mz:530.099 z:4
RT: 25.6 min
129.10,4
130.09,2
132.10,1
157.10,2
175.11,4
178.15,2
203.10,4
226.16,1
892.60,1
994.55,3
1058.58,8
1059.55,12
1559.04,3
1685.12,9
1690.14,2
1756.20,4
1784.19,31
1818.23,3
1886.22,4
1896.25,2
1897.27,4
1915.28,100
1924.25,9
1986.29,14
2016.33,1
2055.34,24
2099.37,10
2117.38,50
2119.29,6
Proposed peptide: TTPKKNKHKRKKVKLAVL
Reliability: 90%
Calculated mass: 2116.3684 Da
Cleavages seen: 5 of 17
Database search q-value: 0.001
Precursor neutral mass: 2116.367 Da
Order taken from the database: K5-V17
Fragment annotation: 1915.28 (y16), 2117.38 (prec), 1986.29 (b17), 175.11 (a2), 203.10 (b2), 1818.23 (y15), 1690.14 (y14), 226.16 (internal-PK), 2016.33 (y17), 132.10 (y1)

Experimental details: The analysed material came from Homo sapiens. Conditions of this sample: strain: ECN90 beta-cell line; material: pancreatic beta cells; treatment: interferon-alpha; fraction: odd HPLC fractions pool. Enzyme: none (no digestion step). Data were collected on Q Exactive HF.